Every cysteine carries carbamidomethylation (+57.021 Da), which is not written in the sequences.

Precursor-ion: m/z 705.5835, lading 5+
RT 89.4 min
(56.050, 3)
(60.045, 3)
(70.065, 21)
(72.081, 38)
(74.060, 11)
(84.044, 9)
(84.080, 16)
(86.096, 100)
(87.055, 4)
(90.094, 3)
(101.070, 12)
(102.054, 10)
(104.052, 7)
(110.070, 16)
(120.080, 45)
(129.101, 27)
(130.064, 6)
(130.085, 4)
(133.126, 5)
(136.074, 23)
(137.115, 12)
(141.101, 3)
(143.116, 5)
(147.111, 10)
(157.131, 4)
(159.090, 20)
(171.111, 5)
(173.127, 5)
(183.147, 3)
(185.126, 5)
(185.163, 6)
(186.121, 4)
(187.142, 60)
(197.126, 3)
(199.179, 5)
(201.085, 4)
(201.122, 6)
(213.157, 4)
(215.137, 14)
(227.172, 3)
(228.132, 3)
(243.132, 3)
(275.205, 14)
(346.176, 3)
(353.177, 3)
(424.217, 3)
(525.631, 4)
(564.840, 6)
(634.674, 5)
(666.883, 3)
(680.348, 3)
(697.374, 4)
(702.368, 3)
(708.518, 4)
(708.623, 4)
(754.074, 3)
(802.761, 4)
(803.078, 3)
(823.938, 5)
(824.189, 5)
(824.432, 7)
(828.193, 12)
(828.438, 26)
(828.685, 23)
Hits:
  TIGLREVWYFGLHYVDNKGFPTWLKLDKK, high, 90%
Calculated monoisotopic mass: 3522.8816 Da
Explained intensity: 68%
Bonds covered: 7 of 28
Source protein: Ezrin (EZR, P15311)
Protein positions: 36-64
Neutral mass: 3522.881 Da
Order taken from the database: T1-I2, G3-Y9, F10-D16, N17-K18, G19-F20, P21-D27
Assignments:
| m/z | ion |
|---|---|
| 70.065 | P immonium |
| 72.081 | V immonium |
| 74.060 | y1++ |
| 84.044 | E-H2O immonium |
| 84.080 | K-NH3 immonium |
| 86.096 | L/I immonium |
| 87.055 | N immonium |
| 102.054 | E immonium |
| 110.070 | H immonium |
| 120.080 | F immonium |
| 129.101 | y1-H2O+ |
| 130.085 | y1-NH3+ |
| 136.074 | Y immonium |
| 143.116 | int. IG-CO |
| 147.111 | y1+ |
| 159.090 | W immonium |
| 171.111 | int. IG |
| 186.121 | int. KG |
| 187.142 | a2+ |
| 197.126 | b2-H2O+ |
| 215.137 | b2+ |
| 275.205 | y2+ |
| 525.631 | y13+++ |
| 564.840 | y9++ |
| 666.883 | y11++ |
| 802.761 | y20+++ |

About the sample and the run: Sample origin: Homo sapiens. The sample: strain: U2OS; material: cells; method: SILAC labelling, Q Exactive. Enzyme used for proteolysis: trypsin. Fragmentation = HCD.